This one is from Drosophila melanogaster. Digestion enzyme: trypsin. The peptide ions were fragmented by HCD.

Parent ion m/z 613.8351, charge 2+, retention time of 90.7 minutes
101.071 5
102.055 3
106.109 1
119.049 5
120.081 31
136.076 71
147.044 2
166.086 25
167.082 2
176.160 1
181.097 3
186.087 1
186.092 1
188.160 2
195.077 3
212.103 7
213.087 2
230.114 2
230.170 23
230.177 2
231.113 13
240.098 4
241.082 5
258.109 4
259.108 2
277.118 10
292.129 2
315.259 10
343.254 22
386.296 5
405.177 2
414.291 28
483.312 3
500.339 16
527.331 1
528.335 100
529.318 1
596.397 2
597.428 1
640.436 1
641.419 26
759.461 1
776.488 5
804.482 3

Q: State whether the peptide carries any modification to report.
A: Yes. On the peptide: a TMT 6/10/11-plex tag on the N-terminus.

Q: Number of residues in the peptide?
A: 8 residues long.

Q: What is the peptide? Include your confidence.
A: [TMT6plex]-LANLYQEF
Certainty: firm, 98%

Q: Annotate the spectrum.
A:
y1+	166.086
b1+	343.254
b2+	414.291
b3+	528.335
b4+	641.419
b5+	804.482
y2-H2O+	277.118
y3-H2O+	405.177
a1+	315.259
a2+	386.296
a3+	500.339
a5+	776.488
int(AN)	186.087
int(QE-CO)	230.114
int(QE-H2O)	240.098
int(QE)	258.109
int(YQ)	292.129
imm. Q	101.071
imm. E	102.055
imm. F	120.081
imm. Y	136.076
intact tag	230.170